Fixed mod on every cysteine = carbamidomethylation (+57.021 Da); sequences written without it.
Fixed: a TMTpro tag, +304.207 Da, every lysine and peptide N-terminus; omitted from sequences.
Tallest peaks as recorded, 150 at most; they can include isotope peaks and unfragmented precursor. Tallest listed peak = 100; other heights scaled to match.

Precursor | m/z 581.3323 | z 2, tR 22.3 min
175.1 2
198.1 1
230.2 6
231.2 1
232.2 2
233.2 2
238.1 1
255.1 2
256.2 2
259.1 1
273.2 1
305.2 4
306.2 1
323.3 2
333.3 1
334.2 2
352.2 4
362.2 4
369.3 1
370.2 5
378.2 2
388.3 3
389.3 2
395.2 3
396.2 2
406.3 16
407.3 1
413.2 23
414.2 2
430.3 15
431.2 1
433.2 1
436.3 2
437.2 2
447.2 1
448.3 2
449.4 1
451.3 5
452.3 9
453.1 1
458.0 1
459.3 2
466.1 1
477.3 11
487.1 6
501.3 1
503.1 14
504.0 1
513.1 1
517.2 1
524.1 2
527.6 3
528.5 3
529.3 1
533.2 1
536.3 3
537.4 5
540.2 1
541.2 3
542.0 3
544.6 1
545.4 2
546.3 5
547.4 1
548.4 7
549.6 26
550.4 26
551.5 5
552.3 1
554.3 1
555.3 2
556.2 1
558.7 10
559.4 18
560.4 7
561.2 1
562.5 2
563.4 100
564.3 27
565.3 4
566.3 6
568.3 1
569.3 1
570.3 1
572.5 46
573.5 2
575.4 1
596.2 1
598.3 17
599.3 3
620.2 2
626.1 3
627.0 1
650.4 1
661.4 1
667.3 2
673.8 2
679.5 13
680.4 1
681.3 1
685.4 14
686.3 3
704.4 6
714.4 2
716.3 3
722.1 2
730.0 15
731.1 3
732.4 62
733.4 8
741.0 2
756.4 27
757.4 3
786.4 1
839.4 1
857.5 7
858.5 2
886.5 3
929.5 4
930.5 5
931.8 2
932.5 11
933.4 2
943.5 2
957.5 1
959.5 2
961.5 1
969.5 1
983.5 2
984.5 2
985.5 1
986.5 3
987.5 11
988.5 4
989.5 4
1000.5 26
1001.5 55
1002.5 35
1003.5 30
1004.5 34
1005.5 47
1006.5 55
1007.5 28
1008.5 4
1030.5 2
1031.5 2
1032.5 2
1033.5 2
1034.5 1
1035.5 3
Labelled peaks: y1 175.1, y4 430.3, y6 598.3, y7 685.4, y8 756.4, b1 406.3, b2 477.3, b3 564.3, b5 732.4, b7 886.5, b8 987.5, y4-NH3 413.2, b2-H2O 459.3, b3-H2O 546.3, a1 378.2, a3 536.3, a5 704.4, p-H2O^2+ 572.5, b1 iso1 407.3, y4-NH3 iso1 414.2, y4 iso1 431.2, b3-H2O iso1 547.4, b3 iso1 565.3, y6 iso1 599.3, y7 iso1 686.3, b5 iso1 733.4, y8 iso1 757.4, b8 iso1 988.5
Peptide call: TASPAPGTR [99%]
Calculated mass: 1160.6474 Da; Share of listed intensity explained: 29%; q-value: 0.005; Species: Rattus norvegicus; Observed mass: 1160.650 Da; Specificity: one end was not made by the enzyme

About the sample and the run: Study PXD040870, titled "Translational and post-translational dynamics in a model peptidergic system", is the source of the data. Taxon: Rattus norvegicus. Sample details: strain: Sprague Dawley; material: supraoptic nucleus (neuronal cell bodies); group: treatments mixed within TMT plex: control and 48 h water deprivation; fraction: 13. The peptides come from proteins digested with trypsin. These are CID spectra acquired on Orbitrap Fusion Lumos. The fragment scans are low resolution (about ±0.5 m/z).